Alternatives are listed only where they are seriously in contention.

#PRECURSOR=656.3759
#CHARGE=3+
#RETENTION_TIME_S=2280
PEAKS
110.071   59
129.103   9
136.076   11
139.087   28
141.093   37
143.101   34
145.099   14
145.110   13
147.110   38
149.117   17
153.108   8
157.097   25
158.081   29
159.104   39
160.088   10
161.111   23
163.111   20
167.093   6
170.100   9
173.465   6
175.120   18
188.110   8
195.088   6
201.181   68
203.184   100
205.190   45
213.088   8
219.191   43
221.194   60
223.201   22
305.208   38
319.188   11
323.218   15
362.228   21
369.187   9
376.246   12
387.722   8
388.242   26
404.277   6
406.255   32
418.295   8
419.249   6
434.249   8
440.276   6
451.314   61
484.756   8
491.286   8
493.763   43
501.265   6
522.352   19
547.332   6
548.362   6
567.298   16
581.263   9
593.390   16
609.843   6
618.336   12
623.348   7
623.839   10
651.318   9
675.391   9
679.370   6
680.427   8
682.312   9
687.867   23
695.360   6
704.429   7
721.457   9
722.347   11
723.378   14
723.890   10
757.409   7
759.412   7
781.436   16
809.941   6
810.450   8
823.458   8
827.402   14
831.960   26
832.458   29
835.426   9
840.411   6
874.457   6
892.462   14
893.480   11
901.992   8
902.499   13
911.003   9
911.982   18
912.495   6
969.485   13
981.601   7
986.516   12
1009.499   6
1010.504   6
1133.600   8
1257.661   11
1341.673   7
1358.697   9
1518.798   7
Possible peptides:
- (+304.21)-TPDRPDFIQAAK(+304.21) (0.99)
Modifications: an iTRAQ 8-plex tag on the N-terminus and an iTRAQ 8-plex tag on K12 | Matched intensity: 23% | Bonds covered: 9 of 11 | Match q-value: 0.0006 | Order taken from the database: P2-D3, P5-D6
Fragment assignments:
int. PDR	369.19
b4^2	387.72
b1	406.26
y1	451.31
b6-H2O^2	484.76
b6^2	493.76
y2	522.35
b7^2	567.30
int. PDRPD	581.26
y3	593.39
b3	618.34
b8^2	623.84
y9^2	675.39
b9^2	687.87
y4-NH3	704.43
y4	721.46
b10^2	723.38
y10-H2O^2	723.89
b4-NH3	757.41
y11^2	781.44
b6-NH3	969.49
y6	981.60
b6	986.52
b7	1133.60

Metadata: The sample material stems from Sus scrofa domesticus. Sample conditions: run type: fraction series; strain: Duroc x Landrace x Large White crossbred; material: longissimus dorsi skeletal muscle; multiplexed diets: control (1.31% lysine), lysine deficiency (0.83% lysine), lysine rescue, pooled reference; fraction: 14. Proteolysis: trypsin. For these measurements the instrument was Orbitrap Fusion and fragmentation was done by HCD.